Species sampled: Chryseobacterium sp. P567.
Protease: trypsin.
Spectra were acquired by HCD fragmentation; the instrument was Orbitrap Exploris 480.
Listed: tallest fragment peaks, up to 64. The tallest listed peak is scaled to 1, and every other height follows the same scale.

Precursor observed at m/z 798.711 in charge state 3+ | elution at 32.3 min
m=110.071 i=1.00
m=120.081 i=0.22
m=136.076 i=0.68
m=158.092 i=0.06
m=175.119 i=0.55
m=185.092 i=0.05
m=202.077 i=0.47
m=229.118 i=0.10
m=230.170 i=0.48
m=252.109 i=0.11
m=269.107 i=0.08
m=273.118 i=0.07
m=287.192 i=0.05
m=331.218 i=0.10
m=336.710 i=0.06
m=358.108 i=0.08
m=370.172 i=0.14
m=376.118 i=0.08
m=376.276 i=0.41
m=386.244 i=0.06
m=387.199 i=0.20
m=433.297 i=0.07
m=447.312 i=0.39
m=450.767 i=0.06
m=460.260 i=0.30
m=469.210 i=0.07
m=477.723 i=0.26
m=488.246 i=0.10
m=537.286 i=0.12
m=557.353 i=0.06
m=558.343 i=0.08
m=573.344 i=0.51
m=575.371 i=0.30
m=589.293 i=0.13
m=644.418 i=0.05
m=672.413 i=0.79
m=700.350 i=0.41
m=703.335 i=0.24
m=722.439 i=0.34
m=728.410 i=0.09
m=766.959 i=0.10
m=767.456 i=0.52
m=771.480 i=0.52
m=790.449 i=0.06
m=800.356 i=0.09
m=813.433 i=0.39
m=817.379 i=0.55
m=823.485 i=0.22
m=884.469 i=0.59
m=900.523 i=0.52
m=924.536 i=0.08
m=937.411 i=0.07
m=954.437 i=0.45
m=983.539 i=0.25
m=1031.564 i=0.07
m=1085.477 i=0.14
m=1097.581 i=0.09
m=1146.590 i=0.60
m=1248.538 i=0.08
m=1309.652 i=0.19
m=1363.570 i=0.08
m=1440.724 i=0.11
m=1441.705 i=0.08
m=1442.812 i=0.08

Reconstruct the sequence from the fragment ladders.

The precursor has m/z 798.711 and charge 3+, which gives a neutral mass of 2393.111 Da.

The y-ion series, read from the C-terminus, with a start of 19.018 (water plus a proton):
y1 175.119: +156.101 = R
y3 387.199: +212.080 = a gap, perhaps D + P
y4 488.246: +101.047 = T
y5 589.293: +101.047 = T
y6 703.335: +114.042 = N
y7 817.379: +114.044 = N
y8 954.437: +137.058 = H
y9 1085.477: +131.040 = M
y10 1248.538: +163.061 = Y
y11 1363.570: +115.032 = D
Final y -> MH+: 1030.55 = a gap that this step does not resolve

Stepping through the b ions from the N-terminus, beginning from a proton (1.007):
b1 331.218: +330.211 = T with the terminal +229.16
b2 460.260: +129.042 = E
b3 573.344: +113.084 = L/I
b4 672.413: +99.069 = V
b5 771.480: +99.067 = V
b6 900.523: +129.043 = E
b7 1031.564: +131.041 = M
b8 1146.590: +115.026 = D
b9 1309.652: +163.062 = Y

Putting the steps together: (tmt)-TELVVEMDYMHNNTT[gap 212.080]R. This is not a full sequence. L stands for leucine or isoleucine, which have the same mass.

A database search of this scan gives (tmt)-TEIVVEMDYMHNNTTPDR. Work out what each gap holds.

PD accounts for the 212.080 gap (calc. 212.080).
Calculated mass 2393.119 Da; observed 2393.111 Da.

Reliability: confident
Fragment assignments: y1 at 175.119, y3 at 387.199, y4 at 488.246, y5 at 589.293, y6 at 703.335, y7 at 817.379, y8 at 954.437, y8++ at 477.723, y9 at 1085.477, y10 at 1248.538, y11 at 1363.570, b1 at 331.218, b2 at 460.260, b3 at 573.344, b4 at 672.413, b5 at 771.480, b6 at 900.523, b7 at 1031.564, b8 at 1146.590, b9 at 1309.652, y1-NH3 at 158.092, y2-NH3 at 273.118, y3-NH3 at 370.172, y7-NH3 at 800.356, y8-NH3 at 937.411, y8-NH3++ at 469.210, a4 at 644.418, internal VE at 229.118, internal HN at 252.109, internal MH at 269.107, internal EMD-H2O at 358.108, internal EMD at 376.118, immonium H at 110.071, immonium Y at 136.076, cleaved tag at 230.170